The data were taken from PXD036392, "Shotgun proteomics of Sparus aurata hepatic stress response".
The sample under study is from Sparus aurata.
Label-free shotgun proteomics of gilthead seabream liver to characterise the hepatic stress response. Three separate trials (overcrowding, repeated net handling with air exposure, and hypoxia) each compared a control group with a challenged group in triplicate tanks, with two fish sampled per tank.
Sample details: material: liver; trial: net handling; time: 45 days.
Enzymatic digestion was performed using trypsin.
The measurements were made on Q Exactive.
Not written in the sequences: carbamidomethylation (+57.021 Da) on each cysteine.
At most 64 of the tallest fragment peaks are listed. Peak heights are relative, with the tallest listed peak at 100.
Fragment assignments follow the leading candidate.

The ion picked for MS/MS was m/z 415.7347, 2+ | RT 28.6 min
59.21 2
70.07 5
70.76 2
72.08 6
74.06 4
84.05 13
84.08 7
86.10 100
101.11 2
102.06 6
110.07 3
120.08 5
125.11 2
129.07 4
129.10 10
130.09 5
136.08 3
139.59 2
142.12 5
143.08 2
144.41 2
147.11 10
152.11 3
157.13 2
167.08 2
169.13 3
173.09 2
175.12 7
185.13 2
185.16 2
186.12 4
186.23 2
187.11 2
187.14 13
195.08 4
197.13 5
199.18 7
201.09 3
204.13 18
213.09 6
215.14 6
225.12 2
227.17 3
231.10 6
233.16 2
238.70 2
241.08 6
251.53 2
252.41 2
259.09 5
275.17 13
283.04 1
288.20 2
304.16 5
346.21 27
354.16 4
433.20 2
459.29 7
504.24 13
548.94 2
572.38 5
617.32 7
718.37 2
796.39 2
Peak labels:
- immonium E-H2O, 84.05
- immonium K-NH3, 84.08
- immonium L/I, 86.10
- immonium K, 101.11
- a1, 102.06
- internal AG, 129.07
- y1-H2O, 129.10
- y1-NH3, 130.09
- internal AA, 143.08
- y1, 147.11
- internal IA-CO, 157.13
- internal IA, 185.13
- y2-H2O, 186.12
- y2-NH3, 187.11
- internal LI-CO, 199.18
- y2, 204.13
- internal LI, 227.17
- a2, 231.10
- b2-H2O, 241.08
- b2, 259.09
- y3, 275.17
- y4, 346.21
- b3-H2O, 354.16
- y5, 459.29
- y6, 572.38
Candidate: EELIAAGK
Match confidence: 99%
Modified residues: none
Elemental formula: C36H63N9O13
Theoretical neutral mass: 829.4545 Da
Bonds covered: 6 of 7
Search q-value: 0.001
From protein: ADP-sugar pyrophosphatase (NUDT5, A0A671XDM8)
Organism: Sparus aurata
Order taken from the database: none